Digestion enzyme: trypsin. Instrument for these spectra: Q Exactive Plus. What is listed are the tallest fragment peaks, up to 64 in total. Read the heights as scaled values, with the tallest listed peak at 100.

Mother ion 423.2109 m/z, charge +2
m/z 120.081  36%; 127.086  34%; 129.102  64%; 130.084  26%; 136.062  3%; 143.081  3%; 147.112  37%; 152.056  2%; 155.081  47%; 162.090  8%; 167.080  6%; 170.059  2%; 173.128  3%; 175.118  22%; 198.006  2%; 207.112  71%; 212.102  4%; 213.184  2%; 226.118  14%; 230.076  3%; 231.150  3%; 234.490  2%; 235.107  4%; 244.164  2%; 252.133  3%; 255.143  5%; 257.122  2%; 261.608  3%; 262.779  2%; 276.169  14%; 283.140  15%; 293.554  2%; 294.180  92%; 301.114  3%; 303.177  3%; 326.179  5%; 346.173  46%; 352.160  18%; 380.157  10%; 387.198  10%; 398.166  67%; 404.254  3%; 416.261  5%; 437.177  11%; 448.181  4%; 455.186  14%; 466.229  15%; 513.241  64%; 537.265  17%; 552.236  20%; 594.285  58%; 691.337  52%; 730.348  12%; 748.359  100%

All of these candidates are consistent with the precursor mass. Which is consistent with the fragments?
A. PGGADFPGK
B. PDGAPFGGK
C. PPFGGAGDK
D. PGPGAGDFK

D, sequence PGPGAGDFK. b and y ion matches: 8 for A, 2 for B, 2 for C and 11 for D.

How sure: firm, 99%
Ions assigned: {"immonium F": 120.081, "a2": 127.086, "y1-H2O": 129.102, "y1-NH3": 130.084, "y1": 147.112, "b2": 155.081, "internal GPG": 212.102, "internal PGA": 226.118, "b3": 252.133, "y2-H2O": 276.169, "internal GPGA": 283.140, "y2": 294.180, "internal GAGD": 301.114, "y7^2": 346.173, "internal PGAGD": 398.166, "y4": 466.229, "y5": 537.265, "b7": 552.236, "y6": 594.285, "y7": 691.337, "y8-H2O": 730.348, "y8": 748.359}